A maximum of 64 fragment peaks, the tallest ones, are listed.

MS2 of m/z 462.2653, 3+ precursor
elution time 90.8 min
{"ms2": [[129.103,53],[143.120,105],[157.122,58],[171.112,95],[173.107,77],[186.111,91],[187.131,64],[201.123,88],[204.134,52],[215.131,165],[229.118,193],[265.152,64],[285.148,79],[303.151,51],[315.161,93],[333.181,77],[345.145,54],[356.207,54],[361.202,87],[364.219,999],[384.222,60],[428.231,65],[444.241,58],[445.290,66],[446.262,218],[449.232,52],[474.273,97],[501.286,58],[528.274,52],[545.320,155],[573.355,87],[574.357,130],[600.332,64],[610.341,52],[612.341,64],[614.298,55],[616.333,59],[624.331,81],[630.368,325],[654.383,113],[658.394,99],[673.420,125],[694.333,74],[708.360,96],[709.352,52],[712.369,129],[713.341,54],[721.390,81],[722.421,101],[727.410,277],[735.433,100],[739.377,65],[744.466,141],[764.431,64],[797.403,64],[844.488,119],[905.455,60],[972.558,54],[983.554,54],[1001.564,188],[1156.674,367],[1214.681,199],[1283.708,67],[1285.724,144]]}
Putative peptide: LDPSKDALVIEGK [fairly high]
Precursor mass error: +9.5 ppm | Order not fixed by the main ion series: L1-D2, P3-S4, D6-L8, G12-K13
Peak annotations:
ion	m/z
y1-H2O	129.10
a2	201.12
y2	204.13
b2	229.12
y3-H2O	315.16
y3	333.18
y4	446.26
y5	545.32
internal PSKDAL	612.34
b7-H2O	709.35
y8	844.49
y9	972.56
y11	1156.67

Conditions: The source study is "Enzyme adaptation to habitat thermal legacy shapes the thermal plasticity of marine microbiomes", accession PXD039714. Native proteomes of marine sediment microbial communities from sites along a latitudinal temperature gradient were analysed by shotgun proteomics. The study asks whether enzyme thermal adaptation to habitat temperature (mean annual temperature and variability) explains microbiome thermal plasticity. The sample: organism: marine sediment microbial community; material: marine sediment proteome. Digest: trypsin. MS/MS acquired on TripleTOF 5600.